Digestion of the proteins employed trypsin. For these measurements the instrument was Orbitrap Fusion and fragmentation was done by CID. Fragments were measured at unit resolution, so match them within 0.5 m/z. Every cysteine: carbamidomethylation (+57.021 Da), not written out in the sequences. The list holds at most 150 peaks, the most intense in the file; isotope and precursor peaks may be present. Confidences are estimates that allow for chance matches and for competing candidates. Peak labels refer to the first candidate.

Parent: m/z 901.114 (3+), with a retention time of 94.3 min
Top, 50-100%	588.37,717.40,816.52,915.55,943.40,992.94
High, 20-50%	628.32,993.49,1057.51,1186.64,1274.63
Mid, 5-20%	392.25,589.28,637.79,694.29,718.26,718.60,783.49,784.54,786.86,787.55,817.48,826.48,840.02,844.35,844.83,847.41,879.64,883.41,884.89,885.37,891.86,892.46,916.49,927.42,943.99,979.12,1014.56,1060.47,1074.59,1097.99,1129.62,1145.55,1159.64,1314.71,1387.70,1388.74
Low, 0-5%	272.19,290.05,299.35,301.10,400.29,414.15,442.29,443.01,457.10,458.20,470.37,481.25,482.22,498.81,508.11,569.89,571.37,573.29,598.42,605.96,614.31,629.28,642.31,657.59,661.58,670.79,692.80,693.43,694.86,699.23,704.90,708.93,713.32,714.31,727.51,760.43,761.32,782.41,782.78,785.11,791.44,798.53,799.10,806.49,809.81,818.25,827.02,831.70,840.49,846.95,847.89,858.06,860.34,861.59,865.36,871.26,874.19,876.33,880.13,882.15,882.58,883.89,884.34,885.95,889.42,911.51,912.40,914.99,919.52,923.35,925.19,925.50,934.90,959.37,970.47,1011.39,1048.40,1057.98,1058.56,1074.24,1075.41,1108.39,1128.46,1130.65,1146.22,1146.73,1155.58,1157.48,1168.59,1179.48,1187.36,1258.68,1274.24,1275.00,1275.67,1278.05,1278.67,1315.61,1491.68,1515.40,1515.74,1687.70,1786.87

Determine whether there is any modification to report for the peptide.
Yes. What should be reported: oxidation on M1.

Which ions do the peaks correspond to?
392.25 = y4, 588.37 = y6 +PV, 717.40 = y7 +E, 816.52 = y8 +V, 915.55 = y9 +V, 1014.56 = y10 +V, 1129.62 = y11 +D, 1186.64 = y12 +G, 1314.71 = y13 +Q, 628.32 = b6, 826.48 = b8 +PT, 927.42 = b9 +T, 1074.59 = b10 +F, 1145.55 = b11 +A, 1274.63 = b12 +E, 1387.70 = b13 +I, 694.29 = b13^2, 1515.74 = b14 +Q, 786.86 = b15^2 +G, 1687.70 = b16 +D, 844.35 = b16^2, 1786.87 = b17 +V, 943.40 = b18^2 +V, 992.94 = b19^2 +V, 1057.51 = b20^2 +E, 571.37 = y6-NH3, 885.37 = b17-H2O^2 or b17-NH3^2, 589.28 = y6 M+1, 629.28 = b6 M+1, 718.26 = y7 M+1, 817.48 = y8 M+1, 916.49 = y9 M+1, 1075.41 = b10 M+1, 1130.65 = y11 M+1, 1315.61 = y13 M+1, 1388.74 = b13 M+1

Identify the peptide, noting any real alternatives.
M[+15.9949]PPTGQPTTFAEIQGDVVVEPVSGTK - 99%

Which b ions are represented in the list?
b6, b8, b9, b10, b11, b12, b13, b14, b15, b16, b17, b18, b19 and b20.

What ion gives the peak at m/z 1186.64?
The m/z 1186.64 peak is y12, meaning the last 12 residues (GDVVVEPVSGTK), charge 1+.

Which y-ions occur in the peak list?
y4, y6, y7, y8, y9, y10, y11, y12 and y13.